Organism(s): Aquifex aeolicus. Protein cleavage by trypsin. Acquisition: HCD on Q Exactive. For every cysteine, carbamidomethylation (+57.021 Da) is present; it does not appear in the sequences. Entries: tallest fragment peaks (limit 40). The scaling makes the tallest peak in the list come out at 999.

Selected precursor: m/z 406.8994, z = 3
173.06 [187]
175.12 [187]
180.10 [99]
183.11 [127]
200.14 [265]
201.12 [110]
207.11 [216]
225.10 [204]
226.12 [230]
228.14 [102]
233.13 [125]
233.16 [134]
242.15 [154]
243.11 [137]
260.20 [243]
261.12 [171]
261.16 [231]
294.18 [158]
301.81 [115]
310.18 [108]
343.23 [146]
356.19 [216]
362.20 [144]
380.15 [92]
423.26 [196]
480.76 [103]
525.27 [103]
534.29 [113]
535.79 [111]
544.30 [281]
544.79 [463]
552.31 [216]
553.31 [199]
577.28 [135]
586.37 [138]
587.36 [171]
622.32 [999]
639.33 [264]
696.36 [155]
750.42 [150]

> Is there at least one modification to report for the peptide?
No, there is none to report.

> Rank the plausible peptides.
1. IQNLKPYTNK 99%

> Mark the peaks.
y2 261.16
y3 362.20
y4 525.27
y5 622.32
y6 750.42
y9²⁺ 553.31
b2 242.15
b3 356.19
y8-NH3²⁺ 480.76
y9-H2O²⁺ 544.30
y9-NH3²⁺ 544.79

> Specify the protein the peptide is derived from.
Endonuclease MutS2 (mutS2, O67287), residues 31 to 40.

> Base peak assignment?
At m/z 622.32: y5, corresponding to the last 5 residues (PYTNK), charge 1+.

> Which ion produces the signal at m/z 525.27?
The peak at m/z 525.27 is y4: the last 4 residues (YTNK), charge 1+.